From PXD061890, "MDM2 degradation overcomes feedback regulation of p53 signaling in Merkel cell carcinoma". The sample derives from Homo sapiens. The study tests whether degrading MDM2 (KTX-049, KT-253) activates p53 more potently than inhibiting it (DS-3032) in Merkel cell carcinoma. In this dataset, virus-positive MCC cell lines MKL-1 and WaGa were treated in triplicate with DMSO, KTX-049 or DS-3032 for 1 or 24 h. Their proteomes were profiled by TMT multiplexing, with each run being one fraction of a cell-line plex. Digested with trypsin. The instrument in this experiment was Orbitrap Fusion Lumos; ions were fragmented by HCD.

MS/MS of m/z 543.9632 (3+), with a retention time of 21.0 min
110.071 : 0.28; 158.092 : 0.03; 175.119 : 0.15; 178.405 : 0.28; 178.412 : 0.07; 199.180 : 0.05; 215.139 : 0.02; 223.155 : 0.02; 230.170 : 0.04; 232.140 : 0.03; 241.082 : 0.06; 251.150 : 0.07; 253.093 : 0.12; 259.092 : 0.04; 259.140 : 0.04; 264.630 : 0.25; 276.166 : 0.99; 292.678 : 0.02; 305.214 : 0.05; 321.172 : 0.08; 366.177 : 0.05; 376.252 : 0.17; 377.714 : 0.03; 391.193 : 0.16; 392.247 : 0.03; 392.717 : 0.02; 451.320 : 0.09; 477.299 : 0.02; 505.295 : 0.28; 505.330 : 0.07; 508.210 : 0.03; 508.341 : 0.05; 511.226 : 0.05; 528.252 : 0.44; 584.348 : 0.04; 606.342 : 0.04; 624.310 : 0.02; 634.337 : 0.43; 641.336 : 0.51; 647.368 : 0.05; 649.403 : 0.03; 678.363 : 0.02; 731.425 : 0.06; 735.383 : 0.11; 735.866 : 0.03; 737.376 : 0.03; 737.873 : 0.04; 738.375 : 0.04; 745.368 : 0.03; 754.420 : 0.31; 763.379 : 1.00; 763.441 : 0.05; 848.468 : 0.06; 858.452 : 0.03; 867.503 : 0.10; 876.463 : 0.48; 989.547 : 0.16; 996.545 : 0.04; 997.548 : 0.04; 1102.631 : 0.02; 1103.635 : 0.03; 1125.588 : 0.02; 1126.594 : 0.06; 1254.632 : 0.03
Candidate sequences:
#1 [TMTpro]-AEEELLLHDTR 0.99
Formula: C64[13C]7H117N17[15N]2O24
Mass error: -1.0 ppm
Matched intensity: 84%
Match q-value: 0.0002
Protein: Protein phosphatase 1 regulatory subunit 12C (PPP1R12C, Q9BZL4)
Location: 200-210
Neutral mass: 1628.868 Da
Annotation: 175.119: y(1) | 276.166: y(2) | 391.193: y(3) | 528.252: y(4) | 264.630: y(4)(2+) | 641.336: y(5) | 321.172: y(5)(2+) | 754.420: y(6) | 377.714: y(6)(2+) | 867.503: y(7) | 996.545: y(8) | 1125.588: y(9) | 1254.632: y(10) | 376.252: b(1) | 505.295: b(2) | 634.337: b(3) | 763.379: b(4) | 876.463: b(5) | 989.547: b(6) | 1102.631: b(7) | 158.092: y(1)-NH3 | 259.140: y(2)-NH3 | 511.226: y(4)-NH3 | 624.310: y(5)-NH3 | 745.368: b(4)-H2O | 858.452: b(5)-H2O | 477.299: a(2) | 606.342: a(3) | 735.383: a(4) | 848.468: a(5) | 223.155: int LH-CO | 241.082: int EE-H2O | 251.150: int LH | 253.093: int HD | 259.092: int EE | 366.177: int LHD | 110.071: imm(H) | 305.214: tag ion | 997.548: y(8) isotope | 1103.635: b(7) isotope